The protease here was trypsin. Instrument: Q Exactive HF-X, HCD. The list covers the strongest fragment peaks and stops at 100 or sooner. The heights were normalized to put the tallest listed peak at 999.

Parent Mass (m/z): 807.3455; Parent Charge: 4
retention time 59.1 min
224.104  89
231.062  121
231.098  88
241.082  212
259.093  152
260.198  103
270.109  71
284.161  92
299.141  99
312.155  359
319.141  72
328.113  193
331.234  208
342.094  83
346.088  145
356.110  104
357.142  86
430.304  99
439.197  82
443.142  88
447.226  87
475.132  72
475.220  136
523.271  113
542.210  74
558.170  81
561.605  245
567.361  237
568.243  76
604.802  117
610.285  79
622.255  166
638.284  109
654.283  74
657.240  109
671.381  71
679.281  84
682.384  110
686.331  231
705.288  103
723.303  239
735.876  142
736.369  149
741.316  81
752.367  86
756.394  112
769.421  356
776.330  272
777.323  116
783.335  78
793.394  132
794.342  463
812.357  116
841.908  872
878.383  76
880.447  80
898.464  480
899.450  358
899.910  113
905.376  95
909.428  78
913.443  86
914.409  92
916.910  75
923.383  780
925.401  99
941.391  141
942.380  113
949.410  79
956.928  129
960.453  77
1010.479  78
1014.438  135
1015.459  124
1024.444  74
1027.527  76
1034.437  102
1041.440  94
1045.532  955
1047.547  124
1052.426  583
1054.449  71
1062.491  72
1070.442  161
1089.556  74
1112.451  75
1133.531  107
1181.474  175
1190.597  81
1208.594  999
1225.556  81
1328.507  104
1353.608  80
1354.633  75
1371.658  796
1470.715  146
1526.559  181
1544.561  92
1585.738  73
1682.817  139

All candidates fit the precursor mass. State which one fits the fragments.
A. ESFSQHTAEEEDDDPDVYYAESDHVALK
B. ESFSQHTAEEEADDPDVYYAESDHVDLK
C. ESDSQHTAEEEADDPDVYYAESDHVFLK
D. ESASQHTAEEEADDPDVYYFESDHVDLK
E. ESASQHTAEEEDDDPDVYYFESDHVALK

E fits best.

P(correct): 0.99
Assignments: y10 1208.594 | y9 1045.532 | y14^2 841.908 | y11 1371.658 | b9-H2O 923.383 | b10-H2O 1052.426 | y8 898.464 | b8-H2O 794.342 | internal PDV 312.155 | y7 769.421 | y14^3 561.605 | b7-H2O 723.303 | y5 567.361 | y11^2 686.331 | internal EE-H2O 241.082 | y3 331.234 | internal DDP 328.113 | b14-H2O 1526.559 | b11-H2O 1181.474 | b6-H2O 622.255 | b10 1070.442 | internal EE 259.093 | y12 1470.715 | internal DDD 346.088 | y12^2 735.876 | b9 941.391 | y14 1682.817 | internal PDVY 475.220 | y17^2 1014.438 | y13^2 793.394 | y16^2 956.928 | internal DD 231.062 | y10^2 604.802 | b8 812.357 | y9^2 523.271 | y6 682.384 | y16^3 638.284 | y2 260.198 | y4 430.304 | b14 1544.561 | internal EE-CO 231.098 | internal DDDP 443.142 | b4-H2O 357.142 | y10-H2O 1190.597 | b7 741.316 | y8-H2O 880.447 | y9-H2O 1027.527 | y11-NH3 1354.633 | y13 1585.738 | internal EDDD 475.132 | b3-H2O 270.109